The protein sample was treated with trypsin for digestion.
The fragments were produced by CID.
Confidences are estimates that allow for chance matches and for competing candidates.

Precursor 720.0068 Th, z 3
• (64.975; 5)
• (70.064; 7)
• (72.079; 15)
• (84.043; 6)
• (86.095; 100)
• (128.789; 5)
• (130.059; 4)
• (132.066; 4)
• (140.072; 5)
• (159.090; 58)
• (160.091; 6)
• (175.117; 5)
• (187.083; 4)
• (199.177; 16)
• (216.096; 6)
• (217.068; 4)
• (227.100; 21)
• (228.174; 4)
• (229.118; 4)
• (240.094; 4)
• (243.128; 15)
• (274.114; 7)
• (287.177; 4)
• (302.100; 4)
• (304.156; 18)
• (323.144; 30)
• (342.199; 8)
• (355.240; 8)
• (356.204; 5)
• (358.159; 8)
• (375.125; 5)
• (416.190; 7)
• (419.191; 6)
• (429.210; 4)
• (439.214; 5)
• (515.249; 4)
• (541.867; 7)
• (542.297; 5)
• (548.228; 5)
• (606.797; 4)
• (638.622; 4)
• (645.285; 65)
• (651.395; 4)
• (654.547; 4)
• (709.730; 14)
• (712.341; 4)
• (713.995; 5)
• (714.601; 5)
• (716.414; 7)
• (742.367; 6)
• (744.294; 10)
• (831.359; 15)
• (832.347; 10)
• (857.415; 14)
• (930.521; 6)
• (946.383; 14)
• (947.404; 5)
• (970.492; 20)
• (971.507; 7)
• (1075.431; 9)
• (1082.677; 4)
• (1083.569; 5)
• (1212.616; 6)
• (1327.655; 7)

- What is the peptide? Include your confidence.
  IIQQC[Carbamidomethyl]VDLLEDWPEDER
Estimated confidence: confident, 99%

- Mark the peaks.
  m/z 70.064: imm P
m/z 72.079: imm V
m/z 84.043: imm E-H2O
m/z 86.095: imm L/I
m/z 159.090: imm W
m/z 160.091: imm W isotope
m/z 175.117: y1
m/z 199.177: a2
m/z 227.100: internal-PE
m/z 229.118: internal-DL
m/z 304.156: y2
m/z 323.144: y5++
m/z 342.199: internal-DLL
m/z 355.240: b3
m/z 358.159: internal-LED
m/z 416.190: y6++
m/z 419.191: y3
m/z 548.228: y4
m/z 645.285: y5
m/z 713.995: precursor-H2O+++
m/z 831.359: y6
m/z 857.415: b7
m/z 946.383: y7
m/z 970.492: b8
m/z 1075.431: y8
m/z 1083.569: b9
m/z 1212.616: b10
m/z 1327.655: b11